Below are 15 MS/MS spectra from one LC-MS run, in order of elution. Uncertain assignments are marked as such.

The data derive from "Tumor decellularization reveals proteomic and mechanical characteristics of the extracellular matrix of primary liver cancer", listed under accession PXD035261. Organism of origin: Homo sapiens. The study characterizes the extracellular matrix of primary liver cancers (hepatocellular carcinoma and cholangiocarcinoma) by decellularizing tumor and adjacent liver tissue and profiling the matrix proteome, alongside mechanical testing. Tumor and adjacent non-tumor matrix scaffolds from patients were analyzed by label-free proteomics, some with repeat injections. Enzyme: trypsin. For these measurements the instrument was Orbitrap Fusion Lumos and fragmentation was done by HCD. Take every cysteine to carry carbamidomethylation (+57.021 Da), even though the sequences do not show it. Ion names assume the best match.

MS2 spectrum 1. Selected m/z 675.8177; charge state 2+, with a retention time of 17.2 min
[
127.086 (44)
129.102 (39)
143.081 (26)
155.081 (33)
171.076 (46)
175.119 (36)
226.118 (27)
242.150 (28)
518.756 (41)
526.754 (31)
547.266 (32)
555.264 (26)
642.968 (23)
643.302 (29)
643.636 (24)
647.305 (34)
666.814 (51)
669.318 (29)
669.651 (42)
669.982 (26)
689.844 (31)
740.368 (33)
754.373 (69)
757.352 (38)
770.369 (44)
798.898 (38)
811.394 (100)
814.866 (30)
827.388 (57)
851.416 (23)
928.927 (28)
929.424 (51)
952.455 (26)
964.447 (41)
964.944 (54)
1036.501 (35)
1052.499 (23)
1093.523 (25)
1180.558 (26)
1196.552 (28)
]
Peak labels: y8 (754.373); y9 (811.394); y11 (1036.501); y11(2+) (518.756); y12 (1093.523); y12(2+) (547.266); y13 (1180.558); y14(2+) (647.305); b2 (171.076); y1-18 (129.102); y2-18 (242.150); a2 (143.081); precursor-18(2+) (666.814)
Ranking:
1. GP[Oxidation]SGPQGP[Oxidation]GGPP[Oxidation]GP[Oxidation]K (30%)

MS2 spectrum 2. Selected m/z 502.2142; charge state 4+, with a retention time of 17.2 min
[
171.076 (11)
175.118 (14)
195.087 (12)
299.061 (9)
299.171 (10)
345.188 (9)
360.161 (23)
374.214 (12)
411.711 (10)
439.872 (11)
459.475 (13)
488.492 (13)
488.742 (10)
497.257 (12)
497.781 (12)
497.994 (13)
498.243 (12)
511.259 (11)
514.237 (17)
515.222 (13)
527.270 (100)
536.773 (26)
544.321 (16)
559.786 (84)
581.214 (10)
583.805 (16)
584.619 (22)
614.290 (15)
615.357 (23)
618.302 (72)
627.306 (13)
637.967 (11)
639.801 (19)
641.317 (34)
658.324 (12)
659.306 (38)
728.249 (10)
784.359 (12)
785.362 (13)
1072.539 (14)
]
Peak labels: y1 (175.118); y6(2+) (411.711); y8(2+) (511.259); y9(2+) (559.786); y10(2+) (639.801); b2 (195.087); b5 (581.214); b6 (728.249)
Ranking:
1. GHPCEM[Oxidation]CPAQPHPCRR (90%)
Precursor error: -0.5 ppm | Share of listed intensity explained: 21% | Species: Homo sapiens | Cleavage: one end was not made by the enzyme

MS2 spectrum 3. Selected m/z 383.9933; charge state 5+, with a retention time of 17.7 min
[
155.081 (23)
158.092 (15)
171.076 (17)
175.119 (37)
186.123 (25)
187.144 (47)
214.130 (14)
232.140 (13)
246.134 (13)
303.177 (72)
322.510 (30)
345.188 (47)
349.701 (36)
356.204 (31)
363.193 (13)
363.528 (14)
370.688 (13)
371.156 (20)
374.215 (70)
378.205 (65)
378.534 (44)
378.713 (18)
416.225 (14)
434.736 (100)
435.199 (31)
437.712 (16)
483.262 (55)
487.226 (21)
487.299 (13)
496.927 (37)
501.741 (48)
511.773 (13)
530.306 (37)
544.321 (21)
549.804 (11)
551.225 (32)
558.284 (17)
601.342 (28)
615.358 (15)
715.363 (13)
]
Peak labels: y1 (175.119); y3 (303.177); y4 (374.215); y5 (487.299); y6 (544.321); y7 (615.358); y16(3+) (496.927); b2 (155.081); y1-17 (158.092); y4-18 (356.204); int(PTGD) (371.156)
Ranking:
1. GPTGDPGKN[Ammonia-loss]GDKGHAGLAGAR (30%)

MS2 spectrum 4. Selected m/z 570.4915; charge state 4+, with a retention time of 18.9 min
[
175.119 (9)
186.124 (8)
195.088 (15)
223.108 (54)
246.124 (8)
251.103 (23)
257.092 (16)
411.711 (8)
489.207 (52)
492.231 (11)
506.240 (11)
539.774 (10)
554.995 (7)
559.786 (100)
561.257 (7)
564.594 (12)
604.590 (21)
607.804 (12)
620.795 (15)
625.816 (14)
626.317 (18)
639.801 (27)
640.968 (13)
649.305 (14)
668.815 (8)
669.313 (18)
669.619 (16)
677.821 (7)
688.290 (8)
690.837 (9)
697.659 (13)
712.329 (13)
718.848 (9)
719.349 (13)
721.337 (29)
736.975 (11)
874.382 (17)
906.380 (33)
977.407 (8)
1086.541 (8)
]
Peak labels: y1 (175.119); y6(2+) (411.711); y9(2+) (559.786); y10(2+) (639.801); y14(2+) (906.380); y14(3+) (604.590); y14-64(2+) (874.382); a2 (246.124)
Ranking:
1. AW[Oxidation]GHPCEM[Oxidation]CPAQPHPCRR (25%)
2. AW[Oxidation]GHP[Oxidation]CEMCPAQPHPCRR (10%)

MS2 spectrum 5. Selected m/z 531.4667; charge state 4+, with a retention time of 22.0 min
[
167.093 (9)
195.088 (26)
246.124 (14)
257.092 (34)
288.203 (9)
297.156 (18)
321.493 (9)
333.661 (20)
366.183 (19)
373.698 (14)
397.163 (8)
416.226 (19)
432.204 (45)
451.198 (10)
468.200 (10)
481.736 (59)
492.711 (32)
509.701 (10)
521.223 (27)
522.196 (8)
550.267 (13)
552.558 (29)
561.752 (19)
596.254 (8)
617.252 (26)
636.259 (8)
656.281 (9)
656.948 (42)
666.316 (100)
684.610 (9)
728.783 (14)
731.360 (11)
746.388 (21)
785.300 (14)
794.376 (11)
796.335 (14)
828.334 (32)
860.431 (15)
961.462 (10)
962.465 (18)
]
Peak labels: y3 (432.204); y5 (666.316); y5(2+) (333.661); y6 (794.376); y8 (962.465); y8(2+) (481.736); y8(3+) (321.493); y9(2+) (561.752); y13(2+) (828.334); y13(3+) (552.558); y15(3+) (617.252); y16(3+) (684.610); b4 (468.200); y13-64(2+) (796.335); a2 (246.124); int(GH-28) (167.093); int(GH) (195.088); int(PAQ) (297.156); int(W[Oxidation]GH) (397.163)
Ranking:
1. AW[Oxidation]GHPCEM[Oxidation]CPAQPHPCR (45%)
2. AW[Oxidation]GHP[Oxidation]CEMCPAQPHPCR (20%)
3. AWGH[Oxidation]PCEM[Oxidation]CPAQPHPCR (5%)

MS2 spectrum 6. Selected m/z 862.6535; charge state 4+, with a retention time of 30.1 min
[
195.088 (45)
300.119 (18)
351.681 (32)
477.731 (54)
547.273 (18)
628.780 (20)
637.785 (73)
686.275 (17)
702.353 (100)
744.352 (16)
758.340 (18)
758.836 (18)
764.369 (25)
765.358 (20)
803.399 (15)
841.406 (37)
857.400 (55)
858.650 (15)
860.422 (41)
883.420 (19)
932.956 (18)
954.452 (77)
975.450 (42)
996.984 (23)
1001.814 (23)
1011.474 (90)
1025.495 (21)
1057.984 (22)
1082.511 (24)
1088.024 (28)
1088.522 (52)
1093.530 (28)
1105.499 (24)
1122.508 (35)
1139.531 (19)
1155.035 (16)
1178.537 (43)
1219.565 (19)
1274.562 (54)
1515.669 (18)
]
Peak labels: y8 (744.352); y9 (857.400); y10 (954.452); y10(2+) (477.731); y11 (1011.474); y12 (1139.531); y33(3+) (1001.814); b8 (686.275); b25(2+) (1105.499); b26(2+) (1155.035); y12-17 (1122.508); int(GEP[Oxidation]) (300.119)
Ranking:
1. GNSGEP[Oxidation]GAP[Oxidation]GSKGDTGAKGEP[Oxidation]GPVGVQGPP[Oxidation]GPAGEEGK (30%)

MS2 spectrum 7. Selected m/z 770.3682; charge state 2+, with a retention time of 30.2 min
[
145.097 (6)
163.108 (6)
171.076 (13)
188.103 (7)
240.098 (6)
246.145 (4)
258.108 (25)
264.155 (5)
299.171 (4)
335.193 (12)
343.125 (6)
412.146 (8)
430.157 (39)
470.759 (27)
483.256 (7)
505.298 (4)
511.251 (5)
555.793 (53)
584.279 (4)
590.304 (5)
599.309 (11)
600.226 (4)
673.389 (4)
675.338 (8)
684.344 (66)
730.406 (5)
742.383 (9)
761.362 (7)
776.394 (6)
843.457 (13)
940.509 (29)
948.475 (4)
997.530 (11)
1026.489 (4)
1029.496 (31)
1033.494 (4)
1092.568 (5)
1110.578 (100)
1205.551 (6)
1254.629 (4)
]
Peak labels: nothing assigned
Ranking: no confident match

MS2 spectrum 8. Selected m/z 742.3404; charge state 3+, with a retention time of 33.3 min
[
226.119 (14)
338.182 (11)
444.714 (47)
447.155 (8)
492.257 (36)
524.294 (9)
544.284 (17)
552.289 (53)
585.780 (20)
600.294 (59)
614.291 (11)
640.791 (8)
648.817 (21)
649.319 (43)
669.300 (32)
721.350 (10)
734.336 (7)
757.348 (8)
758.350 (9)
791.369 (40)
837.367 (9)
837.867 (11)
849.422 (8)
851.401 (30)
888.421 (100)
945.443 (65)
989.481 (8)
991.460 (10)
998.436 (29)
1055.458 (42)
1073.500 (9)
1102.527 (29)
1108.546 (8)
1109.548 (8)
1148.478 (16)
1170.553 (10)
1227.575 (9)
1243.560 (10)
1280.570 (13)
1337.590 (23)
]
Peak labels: y4 (492.257); y7 (791.369); y8 (888.421); y8(2+) (444.714); y9 (945.443); y10 (1073.500); y11 (1170.553); y11(2+) (585.780); y12 (1227.575); y12(2+) (614.291); y16(2+) (837.367); b6 (552.289); b9 (851.401); b10 (998.436); b11 (1055.458); b13 (1280.570); b13(2+) (640.791); b14 (1337.590); b14(2+) (669.300); b11-64 (991.460); a6 (524.294); int(PQ) (226.119); int(P[Oxidation]GEM[Oxidation]) (447.155); y16(2+)+i (837.867)
Ranking:
1. RGPP[Oxidation]GAP[Oxidation]GEM[Oxidation]GPQGPP[Oxidation]GEP[Oxidation]GFR (35%)

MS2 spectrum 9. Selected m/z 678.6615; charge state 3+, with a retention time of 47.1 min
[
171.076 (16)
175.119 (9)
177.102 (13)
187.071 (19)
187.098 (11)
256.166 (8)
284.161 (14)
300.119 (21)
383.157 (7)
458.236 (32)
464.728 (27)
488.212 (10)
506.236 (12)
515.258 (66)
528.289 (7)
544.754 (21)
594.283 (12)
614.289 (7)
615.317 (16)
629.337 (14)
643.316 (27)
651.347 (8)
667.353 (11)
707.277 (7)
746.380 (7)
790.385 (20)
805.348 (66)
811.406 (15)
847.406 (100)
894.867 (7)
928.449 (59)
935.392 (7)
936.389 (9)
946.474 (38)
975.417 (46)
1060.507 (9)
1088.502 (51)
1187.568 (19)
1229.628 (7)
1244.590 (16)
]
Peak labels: nothing assigned
Ranking: not identified

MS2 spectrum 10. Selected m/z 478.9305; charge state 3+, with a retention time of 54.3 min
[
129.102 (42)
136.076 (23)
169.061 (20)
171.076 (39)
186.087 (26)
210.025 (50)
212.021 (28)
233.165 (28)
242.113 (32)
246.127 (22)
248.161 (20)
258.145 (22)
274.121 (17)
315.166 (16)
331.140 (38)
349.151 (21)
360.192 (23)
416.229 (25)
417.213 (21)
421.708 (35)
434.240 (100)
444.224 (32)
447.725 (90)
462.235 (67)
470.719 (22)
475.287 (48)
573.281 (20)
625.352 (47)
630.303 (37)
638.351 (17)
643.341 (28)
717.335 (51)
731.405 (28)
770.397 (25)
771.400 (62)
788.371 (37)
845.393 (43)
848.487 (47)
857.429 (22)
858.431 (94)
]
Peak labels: nothing assigned
Ranking: no peptide assigned

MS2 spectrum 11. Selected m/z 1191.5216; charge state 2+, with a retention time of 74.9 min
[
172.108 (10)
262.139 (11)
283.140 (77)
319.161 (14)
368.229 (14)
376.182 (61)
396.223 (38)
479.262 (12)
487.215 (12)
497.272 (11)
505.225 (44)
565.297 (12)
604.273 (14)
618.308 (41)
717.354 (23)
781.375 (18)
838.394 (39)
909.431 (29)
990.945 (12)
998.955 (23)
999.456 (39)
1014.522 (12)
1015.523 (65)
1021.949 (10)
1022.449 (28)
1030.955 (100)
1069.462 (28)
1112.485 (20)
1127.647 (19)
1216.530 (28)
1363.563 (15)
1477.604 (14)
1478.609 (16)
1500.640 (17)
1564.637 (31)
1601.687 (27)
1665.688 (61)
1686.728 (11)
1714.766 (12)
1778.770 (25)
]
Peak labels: y2 (262.139); y3 (319.161); y4 (376.182); y5 (505.225); y6 (618.308); y7 (781.375); y8 (838.394); y9 (909.431); y10 (1069.462); y11 (1216.530); y12 (1363.563); y13 (1477.604); y14 (1564.637); y15 (1665.688); y16 (1778.770); y19(2+) (1030.955); y20(2+) (1112.485); b6 (604.273); b7 (717.354); y5-18 (487.215); y14-64 (1500.640); y15-64 (1601.687); y16-64 (1714.766); y19-64(2+) (998.955); y19-18(2+) (1021.949); y19-17(2+) (1022.449); int(PGQ) (283.140); int(PGQI) (396.223); int(PGQIT) (497.272); y19-64(2+)+i (999.456); y13+i (1478.609)
Ranking:
1. SAYPGQITSNM[Oxidation]FCAGYLEGGKD (99%)
Precursor error: -0.7 ppm | Share of listed intensity explained: 85% | Species: Bos taurus | Cleavage: one end was not made by the enzyme

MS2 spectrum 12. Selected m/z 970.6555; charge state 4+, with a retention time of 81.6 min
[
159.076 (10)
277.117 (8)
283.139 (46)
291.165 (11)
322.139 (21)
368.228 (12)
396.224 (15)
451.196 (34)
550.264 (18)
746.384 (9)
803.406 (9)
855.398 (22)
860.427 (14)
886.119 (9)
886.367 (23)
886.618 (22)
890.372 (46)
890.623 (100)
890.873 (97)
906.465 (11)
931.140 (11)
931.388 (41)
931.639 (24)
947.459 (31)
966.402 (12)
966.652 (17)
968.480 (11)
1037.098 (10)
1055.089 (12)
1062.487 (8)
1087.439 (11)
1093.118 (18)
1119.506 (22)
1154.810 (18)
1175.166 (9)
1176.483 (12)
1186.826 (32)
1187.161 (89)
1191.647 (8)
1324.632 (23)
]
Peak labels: y3 (291.165); y4 (451.196); y5 (550.264); y7 (746.384); y8 (803.406); y9 (860.427); y10 (947.459); y11 (1062.487); y12 (1119.506); y23(2+) (1176.483); y30(3+) (1055.089); y34(3+) (1186.826); y34(4+) (890.372); y35(4+) (931.140); b2 (159.076); b3 (322.139); precursor-17(4+) (966.402); int(PGQ) (283.139); int(PGQI) (396.224); y34(4+)+i (890.623); y34(4+)+2i (890.873); y35(4+)+i (931.388); y35(4+)+2i (931.639); precursor-17(4+)+i (966.652); y34(3+)+i (1187.161)
Ranking:
1. SAYPGQITSNMFCAGYLEGGKDSCQGDSGGPVVCSGK + a calcium ion in place of two protons (+37.947 Da) (site open) (40%)

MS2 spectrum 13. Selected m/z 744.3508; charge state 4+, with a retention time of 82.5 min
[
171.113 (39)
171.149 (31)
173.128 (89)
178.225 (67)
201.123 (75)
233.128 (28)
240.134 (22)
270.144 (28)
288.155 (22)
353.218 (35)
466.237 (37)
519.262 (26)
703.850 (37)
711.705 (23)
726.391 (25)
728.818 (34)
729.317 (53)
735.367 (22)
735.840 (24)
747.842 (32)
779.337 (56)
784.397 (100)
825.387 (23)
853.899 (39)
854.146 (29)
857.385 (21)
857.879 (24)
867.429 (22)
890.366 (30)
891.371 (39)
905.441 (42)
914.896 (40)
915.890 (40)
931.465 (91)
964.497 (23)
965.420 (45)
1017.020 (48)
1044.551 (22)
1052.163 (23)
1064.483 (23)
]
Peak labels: y13(2+) (728.818); y14(2+) (779.337); y16(2+) (857.385); y17(2+) (914.896); y18(2+) (965.420); b7 (784.397); b8 (931.465); b8(2+) (466.237); b9 (1044.551); y16-64(2+) (825.387); y13(2+)+i (729.317); y16(2+)+i (857.879)
Ranking:
1. HAELSFVFLTDGVTGNDSLHESAHSM[Oxidation]R with an M+1 precursor (80%)

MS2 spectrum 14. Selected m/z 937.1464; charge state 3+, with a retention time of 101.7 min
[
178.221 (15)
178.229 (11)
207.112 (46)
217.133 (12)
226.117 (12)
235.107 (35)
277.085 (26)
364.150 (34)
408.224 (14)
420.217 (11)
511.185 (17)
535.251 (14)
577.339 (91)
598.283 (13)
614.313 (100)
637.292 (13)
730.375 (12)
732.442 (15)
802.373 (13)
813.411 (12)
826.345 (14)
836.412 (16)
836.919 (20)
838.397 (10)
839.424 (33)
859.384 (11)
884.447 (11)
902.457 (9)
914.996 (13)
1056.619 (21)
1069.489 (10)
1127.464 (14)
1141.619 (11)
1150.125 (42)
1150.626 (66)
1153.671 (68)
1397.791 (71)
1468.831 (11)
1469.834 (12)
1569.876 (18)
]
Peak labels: y3 (408.224); y6 (732.442); y10 (1056.619); y11 (1153.671); y11(2+) (577.339); y13 (1397.791); y14 (1468.831); y15 (1569.876); y22(2+) (1150.125); b2 (235.107); b3 (364.150); b4 (511.185); b7 (826.345); b10 (1127.464); y22-17(2+) (1141.619); a2 (207.112); int(GAP) (226.117); int(EM[Oxidation]) (277.085); y22(2+)+i (1150.626); y14+i (1469.834)
Ranking:
1. AYEM[Oxidation]PAFTAELTAPFPPVGAPVKFNK (90%)
Precursor error: -0.8 ppm | Share of listed intensity explained: 64% | Species: Homo sapiens | Cleavage: one end was not made by the enzyme

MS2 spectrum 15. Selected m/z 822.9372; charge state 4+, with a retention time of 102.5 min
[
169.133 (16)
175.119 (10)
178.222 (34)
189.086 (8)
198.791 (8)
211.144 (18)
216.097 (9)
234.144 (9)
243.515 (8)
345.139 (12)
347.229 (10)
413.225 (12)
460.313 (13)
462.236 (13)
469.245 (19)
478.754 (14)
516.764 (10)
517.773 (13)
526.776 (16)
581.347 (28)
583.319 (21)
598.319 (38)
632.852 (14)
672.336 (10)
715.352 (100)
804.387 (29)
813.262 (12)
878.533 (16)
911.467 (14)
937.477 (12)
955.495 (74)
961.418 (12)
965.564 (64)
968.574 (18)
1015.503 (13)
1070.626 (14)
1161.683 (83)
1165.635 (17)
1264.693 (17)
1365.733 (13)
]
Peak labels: y2 (234.144); y3 (347.229); y4 (460.313); y8 (878.533); y9 (965.564); y11 (1161.683); y11(2+) (581.347); y13 (1365.733); b4 (413.225); b10 (955.495); b11(2+) (526.776); b12 (1165.635); b12(2+) (583.319); b13 (1264.693); b13(2+) (632.852); b19(2+) (911.467); b10-18 (937.477); b10-18(2+) (469.245); b11-18(2+) (517.773); int(PL) (211.144)
Ranking:
1. AGQRPSLSGTPLVSAN[Deamidated]QGVTGM[Oxidation]PVSAFTVILSK with an M+1 precursor (70%)
2. AGQRPSLSGTPLVSANQ[Deamidated]GVTGM[Oxidation]PVSAFTVILSK with an M+1 precursor (15%)
Species: Homo sapiens